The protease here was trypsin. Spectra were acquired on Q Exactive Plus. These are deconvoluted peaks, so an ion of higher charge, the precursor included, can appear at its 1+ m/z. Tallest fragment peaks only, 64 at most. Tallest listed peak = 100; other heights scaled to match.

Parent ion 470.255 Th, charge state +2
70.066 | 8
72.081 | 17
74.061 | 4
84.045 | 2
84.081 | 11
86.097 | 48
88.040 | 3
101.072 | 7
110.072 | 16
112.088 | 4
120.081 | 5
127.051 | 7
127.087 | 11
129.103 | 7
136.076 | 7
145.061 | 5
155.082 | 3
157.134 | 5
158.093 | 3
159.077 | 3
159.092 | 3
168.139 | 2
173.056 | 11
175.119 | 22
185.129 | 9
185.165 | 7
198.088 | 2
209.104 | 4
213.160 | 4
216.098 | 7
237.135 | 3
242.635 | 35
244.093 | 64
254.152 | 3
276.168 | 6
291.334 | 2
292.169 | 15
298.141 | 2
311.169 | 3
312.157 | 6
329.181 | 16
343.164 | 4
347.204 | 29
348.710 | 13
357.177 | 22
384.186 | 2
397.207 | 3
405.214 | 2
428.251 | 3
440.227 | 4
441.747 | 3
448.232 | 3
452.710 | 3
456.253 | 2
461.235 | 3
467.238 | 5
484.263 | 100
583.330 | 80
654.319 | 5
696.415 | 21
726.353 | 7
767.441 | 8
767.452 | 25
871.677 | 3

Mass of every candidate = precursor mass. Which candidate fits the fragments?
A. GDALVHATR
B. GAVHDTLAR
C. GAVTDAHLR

A = GDALVHATR. b and y ions matched: 14 for A, 2 for B and 3 for C.

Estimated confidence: very strong, 99%
Fragment assignments:
72.081  immonium V
74.061  immonium T
86.097  immonium L/I
88.040  immonium D
110.072  immonium H
112.088  immonium R-NH3
145.061  a2
157.134  int AL-CO
158.093  y1-NH3
173.056  b2
175.119  y1
185.129  int AL
185.165  int LV-CO
209.104  int HA
213.160  int LV
216.098  a3
237.135  int VH
242.635  y4²⁺
244.093  b3
276.168  y2
292.169  y5²⁺
329.181  a4
347.204  y3
348.710  y6²⁺
357.177  b4
441.747  y8²⁺
467.238  y4-NH3
484.263  y4
583.330  y5
696.415  y6
767.452  y7